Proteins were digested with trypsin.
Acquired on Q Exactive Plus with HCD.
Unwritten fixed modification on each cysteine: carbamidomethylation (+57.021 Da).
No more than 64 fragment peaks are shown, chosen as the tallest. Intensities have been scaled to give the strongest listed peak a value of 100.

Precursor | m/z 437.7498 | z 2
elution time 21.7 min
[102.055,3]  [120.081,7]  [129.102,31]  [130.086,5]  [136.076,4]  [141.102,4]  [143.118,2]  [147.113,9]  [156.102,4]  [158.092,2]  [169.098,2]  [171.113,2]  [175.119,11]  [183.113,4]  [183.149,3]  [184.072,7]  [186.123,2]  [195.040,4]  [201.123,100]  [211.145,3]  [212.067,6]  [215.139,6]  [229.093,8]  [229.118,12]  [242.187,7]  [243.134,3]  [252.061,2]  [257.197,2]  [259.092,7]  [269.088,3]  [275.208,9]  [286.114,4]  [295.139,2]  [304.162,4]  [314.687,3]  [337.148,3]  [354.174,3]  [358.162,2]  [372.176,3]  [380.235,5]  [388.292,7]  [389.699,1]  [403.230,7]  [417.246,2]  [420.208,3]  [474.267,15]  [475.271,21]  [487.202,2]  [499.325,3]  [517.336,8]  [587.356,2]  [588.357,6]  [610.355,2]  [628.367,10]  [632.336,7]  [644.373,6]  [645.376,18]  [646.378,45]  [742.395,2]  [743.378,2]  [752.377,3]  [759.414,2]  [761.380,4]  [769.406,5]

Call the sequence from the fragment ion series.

The precursor m/z of 437.7498 at charge 2+ translates to a neutral mass of 873.485 Da.

y ladder from the C-terminus, baseline water + proton = 19.018:
y1 147.113: +128.095 = K
y2 275.208: +128.095 = K
y3 388.292: +113.084 = L/I
y4 517.336: +129.044 = E
y5 646.378: +129.042 = E
Taking the last y ion from MH+ leaves 228.11 = a gap (could be D + L/I, or E + V, in either order)

b series (read from the N-terminus; start 1.007, a proton):
b2 229.118: +228.111 = a gap (could be D + L/I, or E + V, or M + P, in either order)
b3 358.162: +129.044 = E
b4 487.202: +129.040 = E
Delta mass, final b ion to full peptide (MH+ minus water): 369.28 = a gap, not read here

Reading, N- to C-terminus: [gap 228.111]EELKK (unresolved stretches are given as masses). Each L may be isoleucine.

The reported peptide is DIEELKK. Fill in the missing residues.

228.111: DI, 228.111 by calculation
Total: 873.481 Da calculated, 873.485 Da from the precursor.

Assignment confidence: very high
What each peak is: 102.06 = imm. E; 129.10 = y1-H2O+; 130.09 = y1-NH3+; 147.11 = y1+; 201.12 = a2+; 215.14 = IE-CO internal; 229.12 = b2+; 242.19 = LK internal; 243.13 = IE internal; 257.20 = y2-H2O+; 259.09 = EE internal; 275.21 = y2+; 314.69 = y5-H2O++; 358.16 = b3+; 372.18 = IEE internal; 380.24 = y6++; 388.29 = y3+; 487.20 = b4+; 499.33 = y4-H2O+; 517.34 = y4+; 628.37 = y5-H2O+; 646.38 = y5+
Probable co-eluting peptide: NNGLAVER (2+), giving 175.12 = y1+; 229.09 = b2+; 286.11 = b3+; 304.16 = y2+; 403.23 = y3+; 474.27 = y4+; 587.36 = y5+; 644.37 = y6+